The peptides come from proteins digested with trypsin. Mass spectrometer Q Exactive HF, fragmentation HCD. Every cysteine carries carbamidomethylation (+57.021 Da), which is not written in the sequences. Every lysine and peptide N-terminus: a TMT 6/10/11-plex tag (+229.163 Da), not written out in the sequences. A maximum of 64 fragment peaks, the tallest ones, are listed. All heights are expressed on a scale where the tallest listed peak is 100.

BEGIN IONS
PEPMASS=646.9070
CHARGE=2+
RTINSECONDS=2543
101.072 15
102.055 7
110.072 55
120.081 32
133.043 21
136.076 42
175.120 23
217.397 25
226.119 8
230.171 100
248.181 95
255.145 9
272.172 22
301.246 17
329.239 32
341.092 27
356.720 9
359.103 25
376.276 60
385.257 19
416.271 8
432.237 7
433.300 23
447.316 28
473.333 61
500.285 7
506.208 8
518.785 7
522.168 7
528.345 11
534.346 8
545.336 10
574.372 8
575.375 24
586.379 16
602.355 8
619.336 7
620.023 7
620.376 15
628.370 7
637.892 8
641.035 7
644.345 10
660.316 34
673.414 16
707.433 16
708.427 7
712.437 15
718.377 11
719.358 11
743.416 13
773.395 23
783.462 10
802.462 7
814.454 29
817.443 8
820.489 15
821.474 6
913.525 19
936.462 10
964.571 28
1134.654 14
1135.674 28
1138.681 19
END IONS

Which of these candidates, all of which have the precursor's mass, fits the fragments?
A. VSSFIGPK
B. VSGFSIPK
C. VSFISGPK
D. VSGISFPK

Answer D: VSGISFPK. The number of matched b and y ions is 6 for A, 6 for B, 6 for C and 9 for D.

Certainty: 99%
Interpreted peaks: immonium F 120.081, whole tag 230.171, a1 301.246, b1 329.239, y1 376.276, b2 416.271, y2 473.333, b4 586.379, precursor-H2O++ 637.892, b5 673.414, y4 707.433, b6-H2O 802.462, b6 820.489, y7 964.571
Likely also present: VDEAVAVLQAHQAK (3+), giving y2 447.316, y3 575.375, b4 644.345, y4 712.437, b5 743.416, b6 814.454, b7 913.525